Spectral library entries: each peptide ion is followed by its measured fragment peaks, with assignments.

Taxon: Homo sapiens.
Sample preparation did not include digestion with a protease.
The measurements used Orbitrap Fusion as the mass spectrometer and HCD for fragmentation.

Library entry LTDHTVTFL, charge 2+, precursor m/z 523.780
84.044	4	?
84.081	14	?
86.096	100	imm L/I
87.055	3	?
101.071	3	?
102.055	2	?
110.071	19	imm H
118.086	6	?
120.081	77	imm F
129.102	20	?
132.102	47	y1
136.076	11	?
142.123	2	?
143.118	13	?
157.134	3	?
159.092	2	?
171.113	5	?
173.128	39	internal-TV-CO
173.478	2	?
173.487	2	?
185.129	2	?
185.165	2	?
187.108	3	?
187.144	13	a2
197.129	2	b2-H2O
199.181	3	?
201.123	11	internal-TV
215.139	7	b2
221.103	2	internal-HT-H2O
221.129	7	internal-TF-CO
223.155	2	?
225.098	3	internal-DH-CO
229.118	2	?
233.150	6	?
233.165	2	?
239.114	4	internal-HT
240.135	2	?
242.186	2	?
243.134	2	?
249.123	4	internal-TF
253.093	7	internal-DH
279.171	23	y2
284.161	4	?
295.164	2	?
336.130	3	internal-TDH-H2O
354.141	6	internal-TDH
376.193	2	?
380.218	5	y3
403.209	2	?
421.219	3	?
435.231	2	?
437.178	3	?
438.735	25	?
444.234	6	?
449.227	8	b8-H2O^2+
455.189	2	internal-TDHT
458.233	13	b8^2+
467.225	4	b4
505.764	3	?
514.775	8	precursor-H2O^2+
515.277	10	?
521.597	2	?
521.742	4	?
521.883	2	?
536.246	2	?
543.865	2	?
550.262	5	b5-H2O
554.258	2	?
568.273	10	b5
577.539	5	?
577.741	5	?
600.159	2	?
621.336	2	?
623.312	2	?
637.293	4	?
649.329	6	b6-H2O
667.341	12	b6
718.407	6	?
724.363	2	?
732.367	6	?
740.393	2	a7
750.377	23	b7-H2O
753.425	3	?
768.388	26	b7
779.406	2	?
787.426	2	?
798.375	2	?
815.424	8	?
829.438	3	?
830.477	2	?
831.481	4	?
847.459	39	?
875.425	4	?
876.456	7	?
879.432	2	?
887.459	2	a8
897.445	12	b8-H2O
914.439	3	?
915.455	30	b8
933.468	2	y8
Confidence: 98%

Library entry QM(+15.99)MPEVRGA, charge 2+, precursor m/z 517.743
83.060	4	?
84.044	9	imm E-H2O
84.068	1	?
84.081	4	?
84.375	1	?
86.096	5	?
101.071	8	a1
104.053	12	imm M
110.071	7	?
112.087	2	imm R-NH3
114.055	1	?
115.086	2	?
129.102	5	?
132.102	2	?
136.075	1	?
139.086	4	?
147.076	2	y2
166.097	10	?
167.081	23	?
169.097	1	?
173.486	2	?
176.037	1	?
178.050	8	?
184.108	6	?
194.092	10	?
195.076	32	?
196.083	1	?
199.108	4	internal-PE-CO
203.085	2	?
212.103	2	b2-CH4SO
227.103	12	internal-PE
230.096	2	?
231.080	3	?
235.119	2	?
239.089	1	?
239.150	4	?
242.150	3	?
243.134	3	?
250.119	4	?
256.177	1	internal-VR
258.091	9	b2-H2O
259.075	41	b2-NH3
260.161	2	?
276.101	13	b2
286.151	5	y3-NH3
288.146	1	?
297.156	2	?
303.178	10	y3
314.117	5	?
314.674	19	y6^2+
325.133	1	?
326.117	2	?
326.171	4	internal-PEV
331.209	2	?
332.172	2	?
343.144	2	b3-CH4SO
358.143	3	internal-MPE
361.136	1	?
362.120	3	?
380.195	4	y7^2+
385.219	3	y4-NH3
389.131	3	b3-H2O
390.115	9	b3-NH3
402.246	31	y4
407.142	4	b3
428.251	4	?
435.703	1	b7-H2O^2+
440.251	4	?
452.211	1	?
465.246	3	?
473.218	1	b8^2+
476.737	14	?
482.273	3	internal-PEVR
500.263	1	?
508.738	88	precursor-H2O^2+
509.731	5	?
513.278	2	y5-H2O
526.241	2	?
531.289	12	y5
547.299	2	?
551.229	1	?
557.305	4	?
565.310	1	?
589.256	3	?
592.320	1	?
594.202	3	?
611.315	4	y6-NH3
613.313	2	?
615.228	3	b5-H2O
616.213	3	b5-NH3
628.342	100	y6
688.347	2	?
715.280	3	b6-NH3
741.374	1	y7-H2O
742.379	2	?
758.334	1	?
759.385	42	y7
842.418	3	y8-CH4SO
886.389	2	?
906.421	2	y8
Confidence: 99%